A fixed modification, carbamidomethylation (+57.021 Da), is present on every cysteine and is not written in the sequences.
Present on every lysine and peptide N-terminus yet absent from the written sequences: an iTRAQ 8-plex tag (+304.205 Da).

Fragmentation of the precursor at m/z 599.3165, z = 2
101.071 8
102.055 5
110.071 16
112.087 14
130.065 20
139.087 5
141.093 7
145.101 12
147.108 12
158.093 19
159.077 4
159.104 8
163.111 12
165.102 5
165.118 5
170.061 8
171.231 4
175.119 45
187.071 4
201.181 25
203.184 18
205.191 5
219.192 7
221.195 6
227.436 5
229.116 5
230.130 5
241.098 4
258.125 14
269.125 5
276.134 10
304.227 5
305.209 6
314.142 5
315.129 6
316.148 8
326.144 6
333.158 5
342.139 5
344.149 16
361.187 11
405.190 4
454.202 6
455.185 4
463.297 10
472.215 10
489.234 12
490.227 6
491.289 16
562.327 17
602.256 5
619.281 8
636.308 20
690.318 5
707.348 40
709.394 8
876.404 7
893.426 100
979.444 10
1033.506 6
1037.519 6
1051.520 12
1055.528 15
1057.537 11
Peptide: WAFQGER, confident
Mods: only the fixed ones | Formula: C48[13C]7H80N15[15N]O14 | Calculated mass: 1196.6245 Da | Matched intensity: 36% | Observed mass: 1196.618 Da | Order not fixed by the main ion series: G5-E6
Peak identities: 101.07 -> immonium Q | 102.06 -> immonium E | 112.09 -> immonium R-NH3 | 158.09 -> y1-NH3 | 175.12 -> y1 | 305.21 -> whole tag | 315.13 -> QGE internal | 333.16 -> FQG internal | 361.19 -> y3 | 463.30 -> a1 | 472.22 -> y4-NH3 | 489.23 -> y4 | 491.29 -> b1 | 562.33 -> b2 | 619.28 -> y5-NH3 | 636.31 -> y5 | 690.32 -> y6-NH3 | 707.35 -> y6 | 709.39 -> b3

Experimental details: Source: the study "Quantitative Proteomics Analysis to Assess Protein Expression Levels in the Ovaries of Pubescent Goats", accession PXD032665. Sample species: Capra hircus. Conditions of this sample: strain: Anhui white goat; material: ovary; itraq mix: prepubertal and pubertal ovaries. Proteins were subjected to digestion with trypsin. Instrument used: Q Exactive HF.